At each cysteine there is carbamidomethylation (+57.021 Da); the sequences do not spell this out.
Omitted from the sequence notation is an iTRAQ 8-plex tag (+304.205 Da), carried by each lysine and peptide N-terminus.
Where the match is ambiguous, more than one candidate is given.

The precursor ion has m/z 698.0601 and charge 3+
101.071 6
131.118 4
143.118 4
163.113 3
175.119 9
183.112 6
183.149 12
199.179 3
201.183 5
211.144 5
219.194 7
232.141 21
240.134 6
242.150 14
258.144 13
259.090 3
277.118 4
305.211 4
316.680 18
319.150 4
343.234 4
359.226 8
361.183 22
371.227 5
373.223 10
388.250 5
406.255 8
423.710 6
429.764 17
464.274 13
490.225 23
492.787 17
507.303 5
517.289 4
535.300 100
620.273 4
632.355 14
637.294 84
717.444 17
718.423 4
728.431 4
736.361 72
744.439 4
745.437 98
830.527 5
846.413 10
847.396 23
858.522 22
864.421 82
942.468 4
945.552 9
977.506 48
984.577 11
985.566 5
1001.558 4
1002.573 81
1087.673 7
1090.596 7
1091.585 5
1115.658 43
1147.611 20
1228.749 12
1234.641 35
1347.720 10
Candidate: TEPILSGLLQVFQ[Deamidated]EGR
Reliability: 0.99
Could also be: none
Elemental formula: C87[13C]7H154N23[15N]O29; Monoisotopic mass: 2091.1519 Da; Precursor mass error: +3.1 ppm; Share of listed intensity explained: 85%; Backbone bonds with an ion: 15 of 15; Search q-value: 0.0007; Protein: Eukaryotic translation initiation factor 3 subunit M (PTTT1_LOCUS25310, A0A8J9S7X9); Location: 251-266; Measured neutral mass: 2091.158 Da; Order taken from the database: none
Peak annotations: imm. Q at 101.071, y1 at 175.119, PI-28 internal at 183.149, PI internal at 211.144, y2 at 232.141, LSG-18 internal at 240.134, LQ internal at 242.150, LSG internal at 258.144, Q[Deamidated]E internal at 259.090, FQ[Deamidated] internal at 277.118, cleaved tag at 305.211, y5^2 at 319.150, y3 at 361.183, ILSG internal at 371.227, b1 at 406.255, y7-18^2 at 423.710, y4 at 490.225, a2 at 507.303, b2-18 at 517.289, b2 at 535.300, y5-17 at 620.273, b3 at 632.355, y5 at 637.294, a4 at 717.444, y6 at 736.361, b4 at 745.437, a5 at 830.527, y7-18 at 846.413, y7-17 at 847.396, b5 at 858.522, y7 at 864.421, b6 at 945.552, y8 at 977.506, b7 at 1002.573, y9 at 1090.596, b8 at 1115.658, y10 at 1147.611, b9 at 1228.749, y11 at 1234.641, y12 at 1347.720

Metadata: The sample was obtained from Phaeodactylum tricornutum. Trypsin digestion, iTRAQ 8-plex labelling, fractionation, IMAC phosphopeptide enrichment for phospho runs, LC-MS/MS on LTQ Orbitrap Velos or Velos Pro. Sample conditions: material: cells. Peptides were produced with trypsin as the protease. Analysis was carried out on LTQ Orbitrap Velos.